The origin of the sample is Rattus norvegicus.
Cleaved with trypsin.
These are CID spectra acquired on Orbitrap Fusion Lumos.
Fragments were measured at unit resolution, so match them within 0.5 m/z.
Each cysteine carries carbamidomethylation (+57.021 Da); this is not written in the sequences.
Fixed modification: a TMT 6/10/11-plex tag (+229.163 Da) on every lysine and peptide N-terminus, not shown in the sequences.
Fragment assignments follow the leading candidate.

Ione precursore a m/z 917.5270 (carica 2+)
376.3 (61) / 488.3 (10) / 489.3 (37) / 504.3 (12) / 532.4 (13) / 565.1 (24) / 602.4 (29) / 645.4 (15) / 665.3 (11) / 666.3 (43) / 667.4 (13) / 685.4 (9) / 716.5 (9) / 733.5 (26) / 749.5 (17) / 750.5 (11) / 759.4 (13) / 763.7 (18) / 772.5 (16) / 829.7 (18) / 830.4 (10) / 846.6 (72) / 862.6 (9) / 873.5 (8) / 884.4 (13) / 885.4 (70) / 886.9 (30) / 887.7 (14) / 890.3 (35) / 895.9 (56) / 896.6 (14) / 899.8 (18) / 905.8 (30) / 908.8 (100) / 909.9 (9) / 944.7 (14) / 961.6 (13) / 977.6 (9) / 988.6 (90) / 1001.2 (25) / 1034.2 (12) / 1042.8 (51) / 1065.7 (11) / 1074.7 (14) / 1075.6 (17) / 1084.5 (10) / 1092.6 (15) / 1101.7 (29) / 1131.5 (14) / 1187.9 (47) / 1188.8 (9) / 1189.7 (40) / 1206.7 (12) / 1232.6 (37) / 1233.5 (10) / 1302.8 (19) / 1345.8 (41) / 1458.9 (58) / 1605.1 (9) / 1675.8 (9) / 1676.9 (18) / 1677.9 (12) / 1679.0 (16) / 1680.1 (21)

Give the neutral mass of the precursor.
Multiplying (m/z − 1.00728) by 2 gives a neutral mass of 1833.039 Da.

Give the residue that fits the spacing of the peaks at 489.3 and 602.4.
Observed 113.1, residue mass 113.1, matched to leucine or isoleucine (L/I).

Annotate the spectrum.
ion	m/z
parent-18^2	908.8
b7	988.6
y5	846.6
y1	376.3
b11	1458.9
b10	1345.8
y8	1189.7
b9	1232.6
y2	489.3
y3	602.4
b8	1101.7
y4	733.5
y9	1302.8
y5-17	829.7
y7	1075.6
b4	645.4
b3	532.4
y6	961.6
b5	759.4
a3	504.3
b9 isotope	1233.5
b8-17	1084.5
y4-17	716.5
b6	873.5

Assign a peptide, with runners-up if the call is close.
SNTLNNDIMLIK (secure, 99%)

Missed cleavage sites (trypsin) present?
None were missed.